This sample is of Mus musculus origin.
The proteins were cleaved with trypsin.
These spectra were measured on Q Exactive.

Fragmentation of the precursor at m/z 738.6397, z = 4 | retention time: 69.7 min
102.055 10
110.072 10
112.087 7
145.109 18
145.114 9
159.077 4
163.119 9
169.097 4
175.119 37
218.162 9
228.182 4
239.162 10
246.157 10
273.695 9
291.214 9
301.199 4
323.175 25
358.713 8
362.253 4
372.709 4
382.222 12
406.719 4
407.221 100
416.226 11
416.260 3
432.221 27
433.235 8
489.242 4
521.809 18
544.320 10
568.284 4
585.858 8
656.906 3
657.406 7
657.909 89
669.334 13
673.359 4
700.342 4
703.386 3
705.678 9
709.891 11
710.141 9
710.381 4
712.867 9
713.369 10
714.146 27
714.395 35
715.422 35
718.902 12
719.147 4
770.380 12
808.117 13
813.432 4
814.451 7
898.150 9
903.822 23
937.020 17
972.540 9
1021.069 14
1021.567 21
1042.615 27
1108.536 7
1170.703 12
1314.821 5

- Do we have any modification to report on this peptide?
  Yes. On the peptide: an iTRAQ 4-plex tag on the N-terminus, phosphorylation on S7, an iTRAQ 4-plex tag on K16 and an iTRAQ 4-plex tag on K18.

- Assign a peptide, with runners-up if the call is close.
  (+144.10)-TADGRVS(+79.97)PAGGTLDDK(+144.10)PK(+144.10)EQLQR (prob. 99%)

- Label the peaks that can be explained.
  102.055 (immonium E), 112.087 (immonium R-NH3), 145.109 (tag ion), 159.077 (int GT), 169.097 (int PA), 175.119 (y1), 218.162 (a1), 246.157 (b1), 323.175 (b5++), 372.709 (b6++), 407.221 (b7-H3PO4++), 416.260 (y3), 432.221 (b3), 489.242 (b4), 521.809 (y7++), 544.320 (y4), 657.909 (y8++), 673.359 (y5), 712.867 (b14-H3PO4++), 713.369 (b14-H3PO4++ isotope), 714.146 (prec-H3PO4++++), 714.395 (prec-H3PO4++++ isotope), 715.422 (y9++), 770.380 (b15-H3PO4++), 813.432 (b7-H3PO4), 937.020 (y14++), 972.540 (y15++), 1021.069 (y16++), 1021.567 (y16++ isotope), 1042.615 (y7), 1314.821 (y8)

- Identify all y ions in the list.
  y1, y3, y4, y5, y7, y8, y9, y14, y15 and y16.

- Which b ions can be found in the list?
  b1, b3, b4, b5 and b6.